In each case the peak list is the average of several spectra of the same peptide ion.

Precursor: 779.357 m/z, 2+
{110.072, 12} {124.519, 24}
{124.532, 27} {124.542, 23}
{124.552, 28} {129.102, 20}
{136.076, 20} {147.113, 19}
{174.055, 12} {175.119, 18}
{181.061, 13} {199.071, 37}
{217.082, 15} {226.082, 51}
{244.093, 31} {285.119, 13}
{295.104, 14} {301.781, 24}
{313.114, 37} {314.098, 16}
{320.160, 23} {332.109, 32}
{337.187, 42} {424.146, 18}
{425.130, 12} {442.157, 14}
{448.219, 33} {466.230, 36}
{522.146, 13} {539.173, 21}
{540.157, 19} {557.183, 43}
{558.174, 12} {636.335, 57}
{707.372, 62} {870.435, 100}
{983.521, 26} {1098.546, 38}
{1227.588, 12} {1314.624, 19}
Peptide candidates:
1) ENSEDIYAGIEW[Trp->Kynurenin]K (prob. 99%)
PTMs: oxidation to kynurenine on W12
Share of listed intensity explained: 72%
Bonds covered: 10 of 12
Protein match: Isocitrate dehydrogenase [NADP] (icd, P08200)
Protein positions: 154-166
Organism: Escherichia coli
Residues the ladder does not order: E1-N2, G9-I10
Interpreted peaks:
{110.072, 12}[none] {124.519, 24}[none]
{124.532, 27}[none] {124.542, 23}[none]
{124.552, 28}[none] {129.102, 20}[y1-H2O]
{136.076, 20}[Y immonium] {147.113, 19}[y1]
{174.055, 12}[none] {175.119, 18}[none]
{181.061, 13}[none] {199.071, 37}[int SE-H2O]
{217.082, 15}[int SE] {226.082, 51}[b2-H2O]
{244.093, 31}[b2] {285.119, 13}[none]
{295.104, 14}[none] {301.781, 24}[none]
{313.114, 37}[b3-H2O] {314.098, 16}[b3-NH3]
{320.160, 23}[y2-NH3] {332.109, 32}[int SED]
{337.187, 42}[y2] {424.146, 18}[none]
{425.130, 12}[none] {442.157, 14}[b4-H2O]
{448.219, 33}[y3-H2O] {466.230, 36}[y3]
{522.146, 13}[none] {539.173, 21}[none]
{540.157, 19}[none] {557.183, 43}[b5-H2O]
{558.174, 12}[none] {636.335, 57}[y5]
{707.372, 62}[y6] {870.435, 100}[y7]
{983.521, 26}[y8] {1098.546, 38}[y9]
{1227.588, 12}[y10] {1314.624, 19}[y11]

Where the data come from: Origin (species): Escherichia coli. The experiment used HCD for fragmentation.